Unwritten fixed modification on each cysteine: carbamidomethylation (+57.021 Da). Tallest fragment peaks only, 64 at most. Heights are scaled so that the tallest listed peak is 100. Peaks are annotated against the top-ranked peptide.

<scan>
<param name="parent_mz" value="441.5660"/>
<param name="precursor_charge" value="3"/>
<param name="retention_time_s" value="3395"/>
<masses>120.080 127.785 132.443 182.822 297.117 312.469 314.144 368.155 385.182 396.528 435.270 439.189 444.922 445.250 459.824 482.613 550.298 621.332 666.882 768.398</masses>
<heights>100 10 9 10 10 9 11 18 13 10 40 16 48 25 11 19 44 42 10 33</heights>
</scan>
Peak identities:
435.27,y3 +FLR
550.30,y4 +D
621.33,y5 +A
768.40,y6 +F
385.18,b5
368.16,b5-NH3
439.19,b6-NH3
314.14,internal-ANAG
120.08,imm. F
Top candidate: AANAGAVFADFLR
Reliability: strong, 90%
Could also be: n/a
Modified residues: none
Calculated mass: 1321.6779 Da
Error: -1.3 ppm
Protein: Rab3 GTPase-activating protein catalytic subunit (rbg-1, Q93538)
Observed mass: 1321.676 Da

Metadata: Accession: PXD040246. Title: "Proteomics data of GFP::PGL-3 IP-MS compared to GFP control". The material is from Caenorhabditis elegans. The sample: material: embryos; treatment: heat stress (26 °C); extract: GFP-Trap immunoprecipitation. The proteins had been digested by trypsin. Fragmentation by HCD; spectra measured on Orbitrap Exploris 480.